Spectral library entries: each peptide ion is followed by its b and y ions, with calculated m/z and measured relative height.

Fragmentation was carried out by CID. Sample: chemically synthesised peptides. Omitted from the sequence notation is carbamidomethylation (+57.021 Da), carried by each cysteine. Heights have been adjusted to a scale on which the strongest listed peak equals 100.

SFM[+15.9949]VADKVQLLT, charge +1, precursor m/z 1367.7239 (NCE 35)
481.212 2 b4
552.249 2 b5
667.276 4 b6
701.456 6 y6
795.371 6 b7
816.483 4 y7
887.520 2 y8
894.439 26 b8
986.588 1 y9
1022.498 15 b9
1133.623 2 y10
1135.582 43 b10
1248.666 100 b11

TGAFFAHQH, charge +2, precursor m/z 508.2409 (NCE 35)
156.077 5 y1
159.076 12 b2
230.114 33 b3
246.619 1 y4^2
284.135 10 y2
320.154 9 y5^2
377.182 28 b4
393.688 48 y6^2
421.194 58 y3
429.206 87 y7^2
430.706 25 b8^2
457.717 35 y8^2
492.231 100 y4
524.250 6 b5
595.287 5 b6
639.300 99 y5
732.346 14 b7
786.368 61 y6
857.405 11 y7
860.405 29 b8
914.427 2 y8

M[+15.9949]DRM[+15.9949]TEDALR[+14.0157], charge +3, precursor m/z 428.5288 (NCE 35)
187.132 1 y3^2
189.135 7 y1
210.089 1 b3^2
244.645 3 y4^2
263.070 3 b2
283.607 6 b4^2
302.219 18 y2
334.131 15 b5^2
359.690 6 y6^2
373.256 22 y3
398.652 68 b6^2
419.171 32 b3
456.165 18 b7^2
488.283 100 y4
491.684 10 b8^2
511.258 6 y8^2
548.226 3 b9^2
566.206 5 b4
568.772 4 y9^2
617.325 12 y5
667.254 5 b5
718.373 2 y6
796.296 1 b6

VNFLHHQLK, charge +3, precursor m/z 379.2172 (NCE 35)
214.119 9 b2
263.161 4 y4^2
331.690 5 y5^2
361.187 3 b3
388.255 8 y3
461.767 87 y7^2
495.269 2 b8^2
518.788 100 y8^2
525.314 18 y4
662.373 1 y5

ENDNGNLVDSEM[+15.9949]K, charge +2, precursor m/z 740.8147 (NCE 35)
244.093 3 b2
294.148 9 y2
359.120 2 b3
362.663 2 y6^2
423.191 4 y3
473.163 1 b4
504.737 2 y9^2
510.223 29 y4
530.184 2 b5
561.758 6 y10^2
619.272 4 y11^2
625.250 100 y5
644.227 7 b6
676.293 8 y12^2
724.318 58 y6
757.311 4 b7
837.402 19 y7
856.380 7 b8
951.445 4 y8
971.406 6 b9
1008.467 17 y9
1122.510 7 y10
1237.536 5 y11
1334.516 1 b12

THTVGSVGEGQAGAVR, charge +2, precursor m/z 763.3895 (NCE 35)
239.114 30 b2
274.187 2 y2
340.162 18 b3
345.224 3 y3
402.246 10 y4
422.717 2 y9^2
434.712 1 b9^2
439.230 8 b4
473.283 12 y5
496.251 7 b5
527.252 2 b11^2
544.278 1 y12^2
583.283 7 b6
601.342 5 y6
626.799 2 b14^2
644.336 9 y14^2
658.363 35 y7
676.334 3 b15^2
682.352 30 b7
712.866 15 y15^2
739.373 14 b8
787.406 15 y8
844.427 100 y9
868.416 19 b9
925.437 4 b10
943.496 25 y10
1030.528 22 y11
1053.496 8 b11
1087.549 91 y12
1124.533 10 b12
1181.555 4 b13
1186.617 50 y13
1252.592 3 b14
1287.665 89 y14
1351.660 10 b15

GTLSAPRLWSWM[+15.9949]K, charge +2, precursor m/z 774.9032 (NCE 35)
272.160 20 b3
294.148 20 y2
567.260 40 y4
595.811 20 y9^2
639.327 40 y10^2
683.383 40 b7
695.869 40 y11^2
701.850 40 b12^2
753.339 60 y5
796.468 20 b8
982.547 100 b9
1069.579 40 b10
1119.577 100 y8
1255.658 80 b11
1277.646 20 y10
1402.694 40 b12

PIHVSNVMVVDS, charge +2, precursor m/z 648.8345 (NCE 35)
221.077 6 y2
320.145 12 y3
348.203 2 b3
374.211 2 b7^2
419.214 5 y4
439.731 17 b8^2
447.271 3 b4
489.265 85 b9^2
534.303 3 b5
538.800 55 b10^2
543.766 10 y10^2
550.254 10 y5
596.313 100 b11^2
747.415 25 b7
850.398 2 y8
878.455 43 b8
949.466 1 y9
977.524 81 b9
1076.592 27 b10

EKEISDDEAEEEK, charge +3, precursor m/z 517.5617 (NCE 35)
203.103 3 y3^2
258.145 6 b2
267.624 3 y4^2
276.155 12 y2
294.155 3 b5^2
303.142 25 y5^2
351.669 4 b6^2
367.664 7 y6^2
387.187 14 b3
405.198 28 y3
409.182 4 b7^2
425.177 21 y7^2
473.704 39 b8^2
482.691 97 y8^2
500.271 69 b4
509.222 16 b9^2
526.207 15 y9^2
534.241 59 y4
573.743 9 b10^2
582.749 3 y10^2
587.304 7 b5
605.278 100 y5
638.265 5 b11^2
647.270 9 y11^2
702.330 14 b6
711.318 1 y12^2
734.320 19 y6
817.357 4 b7
849.347 13 y7
946.400 3 b8
964.374 4 y8